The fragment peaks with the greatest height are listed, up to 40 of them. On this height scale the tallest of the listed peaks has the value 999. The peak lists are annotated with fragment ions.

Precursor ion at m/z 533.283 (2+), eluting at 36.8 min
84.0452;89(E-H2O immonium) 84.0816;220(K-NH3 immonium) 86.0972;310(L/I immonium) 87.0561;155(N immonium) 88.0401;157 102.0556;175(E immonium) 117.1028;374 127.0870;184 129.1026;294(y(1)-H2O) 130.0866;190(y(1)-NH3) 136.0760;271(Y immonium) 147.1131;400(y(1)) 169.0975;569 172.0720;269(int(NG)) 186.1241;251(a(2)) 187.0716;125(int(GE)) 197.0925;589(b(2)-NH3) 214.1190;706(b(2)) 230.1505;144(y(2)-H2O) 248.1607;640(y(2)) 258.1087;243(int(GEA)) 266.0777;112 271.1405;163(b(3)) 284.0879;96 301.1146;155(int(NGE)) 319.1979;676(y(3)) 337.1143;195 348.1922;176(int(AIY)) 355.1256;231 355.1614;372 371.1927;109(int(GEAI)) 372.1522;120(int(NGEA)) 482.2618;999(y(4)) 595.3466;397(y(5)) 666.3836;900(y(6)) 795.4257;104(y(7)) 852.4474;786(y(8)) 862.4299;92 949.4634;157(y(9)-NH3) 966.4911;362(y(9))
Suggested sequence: VNGEAIYATK
Match confidence: secure, 99%
Mods: none
Chemical formula: C47H76N12O16
Calculated monoisotopic mass: 1064.5502 Da
Bond coverage: 9 of 9
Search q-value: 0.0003
Measured neutral mass: 1064.551 Da
Order not fixed by the main ion series: none

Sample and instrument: The peptides come from proteins digested with trypsin. What were the spectra measured on? Q Exactive.